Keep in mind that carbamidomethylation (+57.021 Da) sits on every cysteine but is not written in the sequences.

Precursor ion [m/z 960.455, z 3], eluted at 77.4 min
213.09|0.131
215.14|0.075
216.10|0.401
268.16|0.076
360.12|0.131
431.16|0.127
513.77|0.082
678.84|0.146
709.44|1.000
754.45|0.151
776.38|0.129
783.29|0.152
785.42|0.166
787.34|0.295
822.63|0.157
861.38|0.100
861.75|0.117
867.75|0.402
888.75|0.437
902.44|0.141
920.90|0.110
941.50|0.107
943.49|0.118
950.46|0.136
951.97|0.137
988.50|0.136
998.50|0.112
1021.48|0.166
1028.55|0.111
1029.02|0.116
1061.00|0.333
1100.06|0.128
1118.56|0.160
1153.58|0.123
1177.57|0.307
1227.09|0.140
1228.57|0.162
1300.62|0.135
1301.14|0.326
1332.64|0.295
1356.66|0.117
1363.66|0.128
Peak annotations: 709.44 (y6+), 1228.57 (y10+), 1356.66 (y11+ +K), 678.84 (y11++), 902.44 (y15++), 951.97 (y16++ +V), 1061.00 (y18++ +M[+15.9949]A), 1332.64 (y23++), 888.75 (y23+++), 216.10 (b2+ +SQ), 360.12 (int. PDM[+15.9949]), 431.16 (int. PDM[+15.9949]A)
Peptide call: SQPDM[+15.9949]AIM[+15.9949]AVNSFVKDCEDPNPLIR, 90%
Modifications: oxidation on M5 and oxidation on M8; Calculated monoisotopic mass: 2878.3300 Da; Explained intensity: 43%; Order taken from the database: S1-Q2, P3-I7, M8-A9, N11-V14, D16-D19, P20-R25

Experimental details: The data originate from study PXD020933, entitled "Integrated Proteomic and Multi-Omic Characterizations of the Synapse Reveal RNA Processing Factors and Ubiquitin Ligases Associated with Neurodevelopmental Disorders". Species in the dataset: Homo sapiens and Mus musculus. Experimental condition: strain: hiPSC-derived induced neurons; material: induced neurons; time: 3 weeks; extract: postsynaptic density fraction. The peptides come from proteins digested with trypsin. Run on Q Exactive, fragmented with HCD.